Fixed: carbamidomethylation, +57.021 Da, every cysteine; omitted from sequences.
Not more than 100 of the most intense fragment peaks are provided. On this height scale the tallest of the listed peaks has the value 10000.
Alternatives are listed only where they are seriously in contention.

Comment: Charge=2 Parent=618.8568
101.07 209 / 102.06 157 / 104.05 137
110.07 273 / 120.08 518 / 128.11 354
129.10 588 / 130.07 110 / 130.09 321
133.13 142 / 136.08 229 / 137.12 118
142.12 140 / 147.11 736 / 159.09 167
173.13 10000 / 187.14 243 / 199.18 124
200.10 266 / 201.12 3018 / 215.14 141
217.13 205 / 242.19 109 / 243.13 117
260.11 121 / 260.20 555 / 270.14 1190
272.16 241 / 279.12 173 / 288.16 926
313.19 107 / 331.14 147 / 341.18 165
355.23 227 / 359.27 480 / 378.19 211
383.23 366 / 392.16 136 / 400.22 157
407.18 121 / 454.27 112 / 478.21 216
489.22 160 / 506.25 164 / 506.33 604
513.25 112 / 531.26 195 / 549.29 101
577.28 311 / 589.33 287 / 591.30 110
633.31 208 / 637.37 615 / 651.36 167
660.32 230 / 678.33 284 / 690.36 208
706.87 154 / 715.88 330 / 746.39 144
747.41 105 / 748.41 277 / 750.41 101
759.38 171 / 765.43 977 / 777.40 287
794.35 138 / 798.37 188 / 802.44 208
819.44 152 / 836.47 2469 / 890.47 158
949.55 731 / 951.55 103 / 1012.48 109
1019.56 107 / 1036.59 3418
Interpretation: SISLAQMFVIK
Estimated probability: 99%
Lower-ranked matches: none
Modified residues: none; Calculated monoisotopic mass: 1235.6948 Da; Error: +3.4 ppm; Cleavages seen: 9 of 10; From protein: DNA repair-scaffolding protein (SPIDR, Q14159); Residues: 411-421; Protein's organism: Homo sapiens; Observed mass: 1235.699 Da
Peak annotations:
a2	173.13
y9	1036.59
b2	201.12
y7	836.47
b3-H2O	270.14
y6	765.43
b3	288.16
y1	147.11
y8	949.55
y5	637.37
y4	506.33
y1-H2O	129.10
y2	260.20
Imm-F	120.08
y3	359.27
b4-H2O	383.23
y1-NH3	130.09
y6-NH3	748.41
int AQ	200.10
int SLA	272.16
int MFV	378.19
Imm-Q	101.07
int MF	279.12
int QMFV	506.25
int SLAQ	400.22
y7-NH3	819.44
int AQM	331.14
Imm-M	104.05
int QM	260.11
int QMF	407.18
b5-H2O	454.27
y2-H2O	242.19
int LAQ	313.19
y9-NH3	1019.56

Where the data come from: Sample source (organism): Homo sapiens. Protease used: trypsin. Dissociation method: HCD.